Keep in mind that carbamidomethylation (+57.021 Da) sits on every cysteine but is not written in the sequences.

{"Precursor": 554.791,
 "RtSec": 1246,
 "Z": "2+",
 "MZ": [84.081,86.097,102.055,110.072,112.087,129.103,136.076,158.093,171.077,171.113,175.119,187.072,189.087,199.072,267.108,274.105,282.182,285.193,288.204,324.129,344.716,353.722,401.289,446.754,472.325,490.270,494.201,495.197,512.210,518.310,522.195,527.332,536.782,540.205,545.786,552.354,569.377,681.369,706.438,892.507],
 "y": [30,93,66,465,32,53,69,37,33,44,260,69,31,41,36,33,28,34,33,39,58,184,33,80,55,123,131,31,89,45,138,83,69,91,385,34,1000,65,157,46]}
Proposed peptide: ESGEHPALLR (confident, 99%)
Calculated mass: 1107.5673 Da | Share of listed intensity explained: 84% | Bond coverage: 9 of 9 | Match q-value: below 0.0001 | Taxon: Frankia alni
Peak annotations: Imm-L/I = 86.10 | a1 = 102.06 | Imm-H = 110.07 | Imm-R-NH3 = 112.09 | y1-NH3 = 158.09 | y1 = 175.12 | int. GE = 187.07 | a2 = 189.09 | b2-H2O = 199.07 | int. EH = 267.11 | b3 = 274.11 | int. PAL = 282.18 | y5^2+ = 285.19 | y2 = 288.20 | int. GEH = 324.13 | y6^2+ = 353.72 | y3 = 401.29 | y8^2+ = 446.75 | y4 = 472.33 | y9^2+ = 490.27 | a5 = 512.21 | b5-H2O = 522.20 | b5 = 540.21 | precursor-H2O^2+ = 545.79 | y5-NH3 = 552.35 | y5 = 569.38 | y6 = 706.44 | y8 = 892.51

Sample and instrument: The sample analysed here came from Frankia alni ACN14a. Recorded for this sample: strain: ACN14a. Enzyme: trypsin. Analysis was carried out on Q Exactive.